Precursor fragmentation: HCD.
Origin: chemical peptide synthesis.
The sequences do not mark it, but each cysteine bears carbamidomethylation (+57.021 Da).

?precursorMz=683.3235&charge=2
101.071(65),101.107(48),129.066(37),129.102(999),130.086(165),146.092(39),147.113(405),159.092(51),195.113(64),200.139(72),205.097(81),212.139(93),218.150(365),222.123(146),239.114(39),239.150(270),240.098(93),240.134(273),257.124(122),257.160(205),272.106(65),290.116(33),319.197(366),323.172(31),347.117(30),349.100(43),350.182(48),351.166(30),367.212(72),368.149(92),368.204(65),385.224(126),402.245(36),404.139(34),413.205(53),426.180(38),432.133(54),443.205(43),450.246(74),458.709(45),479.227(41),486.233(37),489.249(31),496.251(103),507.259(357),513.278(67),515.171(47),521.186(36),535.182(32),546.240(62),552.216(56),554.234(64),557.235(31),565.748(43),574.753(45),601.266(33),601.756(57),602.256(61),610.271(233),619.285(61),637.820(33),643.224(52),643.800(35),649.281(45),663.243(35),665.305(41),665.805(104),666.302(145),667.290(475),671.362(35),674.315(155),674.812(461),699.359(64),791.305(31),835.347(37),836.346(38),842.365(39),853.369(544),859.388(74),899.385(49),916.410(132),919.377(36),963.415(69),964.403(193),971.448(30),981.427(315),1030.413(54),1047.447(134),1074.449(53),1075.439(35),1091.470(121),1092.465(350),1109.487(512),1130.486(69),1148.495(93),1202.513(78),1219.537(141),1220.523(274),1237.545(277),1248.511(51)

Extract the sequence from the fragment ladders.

The neutral mass calculated from the precursor m/z 683.3235 and charge 2+ is 1364.632 Da.

y series, C-terminal end first, starting from the mass of water plus a proton (19.018):
y1 147.113: +128.095 = K
y2 218.150: +71.037 = A
y3 319.197: +101.047 = T
y5 507.259: +188.062 = possibly G + M, or S + T
y6 667.290: +160.031 = C(+57.02)
y7 853.369: +186.079 = W
y8 981.427: +128.058 = Q
y9 1109.487: +128.060 = Q
y10 1237.545: +128.058 = Q
What remains between the final y ion and the whole peptide (MH+)? 128.09 = K

b series read N-terminus first; origin at a proton (1.007):
b2 257.160: +256.153 = possibly K + Q
b3 385.224: +128.064 = Q
b4 513.278: +128.054 = Q
b5 699.359: +186.081 = W
b6 859.388: +160.029 = C(+57.02)
b7 916.410: +57.022 = G
b8 1047.447: +131.037 = M
b9 1148.495: +101.048 = T
b10 1219.537: +71.042 = A
Whole peptide (MH+, less water) minus the last b ion: 128.09 = K

KQQQWCGMTAK, calculated mass 1364.633 Da, is the peptide that was matched.

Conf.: very high, 99%
Fragment matches:
mz,ion
101.071,immonium Q
101.107,a1
129.102,y1-H2O
130.086,y1-NH3
147.113,y1
159.092,immonium W
200.139,y2-H2O
218.150,y2
239.150,b2-H2O
240.134,b2-NH3
257.124,int. QQ
257.160,b2
272.106,int. GMT-H2O
290.116,int. GMT
319.197,y3
347.117,int. WC
349.100,int. CGM
350.182,b5²⁺
367.212,b3-H2O
385.224,b3
404.139,int. WCG
443.205,int. QQW
458.709,b7²⁺
489.249,y5-H2O
496.251,b4-NH3
507.259,y5
513.278,b4
535.182,int. WCGM
546.240,y9-H2O²⁺
565.748,b9-H2O²⁺
574.753,b9²⁺
601.266,b10-H2O²⁺
601.756,b10-NH3²⁺
602.256,b10-NH3²⁺ M+1
610.271,b10²⁺
649.281,y6-H2O
667.290,y6
671.362,a5
674.315,parent-H2O²⁺
674.812,parent-NH3²⁺
699.359,b5
836.346,y7-NH3
842.365,b6-NH3
853.369,y7
859.388,b6
899.385,b7-NH3
916.410,b7
963.415,y8-H2O
964.403,y8-NH3
981.427,y8
1047.447,b8
1091.470,y9-H2O
1092.465,y9-NH3
1109.487,y9
1130.486,b9-H2O
1148.495,b9
1202.513,b10-NH3
1219.537,b10
1220.523,y10-NH3
1237.545,y10